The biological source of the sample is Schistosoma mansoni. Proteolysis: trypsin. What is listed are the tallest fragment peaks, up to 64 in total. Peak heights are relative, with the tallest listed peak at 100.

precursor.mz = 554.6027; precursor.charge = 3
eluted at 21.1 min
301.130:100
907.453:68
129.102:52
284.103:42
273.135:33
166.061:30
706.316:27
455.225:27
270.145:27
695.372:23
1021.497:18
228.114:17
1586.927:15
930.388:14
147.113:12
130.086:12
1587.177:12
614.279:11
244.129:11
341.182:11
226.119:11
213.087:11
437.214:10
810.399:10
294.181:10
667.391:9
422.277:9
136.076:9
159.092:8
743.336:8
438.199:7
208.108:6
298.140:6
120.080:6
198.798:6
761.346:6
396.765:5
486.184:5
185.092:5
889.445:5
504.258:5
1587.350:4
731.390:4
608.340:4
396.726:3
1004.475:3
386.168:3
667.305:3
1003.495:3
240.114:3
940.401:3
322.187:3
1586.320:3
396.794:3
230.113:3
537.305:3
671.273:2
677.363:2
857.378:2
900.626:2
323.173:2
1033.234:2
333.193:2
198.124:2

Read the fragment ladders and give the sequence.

With m/z 554.6027 and charge 3+, the precursor has a neutral mass of 1660.786 Da.

y series, C-terminal residue first, counted from water plus a proton (19.018):
y1 147.113: +128.095 = K
y2 294.181: +147.068 = F
y3 422.277: +128.096 = K
y4 537.305: +115.028 = D
y5 608.340: +71.035 = A
y6 695.372: +87.032 = S
y7 810.399: +115.027 = D
y8 907.453: +97.054 = P
y9 1021.497: +114.044 = N
Beyond the last y ion, up to the whole peptide (MH+): 640.30 = an unassigned stretch

These singly charged ions give only part of the sequence: (640.30 Da)NPDSADKFK.

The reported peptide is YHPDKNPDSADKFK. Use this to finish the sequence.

640.30 Da is YHPDK, whose residues add up to 640.297.
The peptide's calculated mass is 1660.785 Da.

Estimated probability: 99%
Ion assignments:
m/z 120.080: imm F
m/z 129.102: y1-H2O
m/z 130.086: y1-NH3
m/z 136.076: imm Y
m/z 147.113: y1
m/z 185.092: internal PD-CO
m/z 213.087: internal PD
m/z 244.129: internal DK
m/z 273.135: a2
m/z 294.181: y2
m/z 301.130: b2
m/z 341.182: internal PDK
m/z 422.277: y3
m/z 455.225: internal PDKN
m/z 486.184: internal PDSAD
m/z 537.305: y4
m/z 608.340: y5
m/z 614.279: internal PDSADK
m/z 667.305: internal PDKNPD
m/z 677.363: y6-H2O
m/z 695.372: y6
m/z 810.399: y7
m/z 889.445: y8-H2O
m/z 907.453: y8
m/z 1003.495: y9-H2O
m/z 1004.475: y9-NH3
m/z 1021.497: y9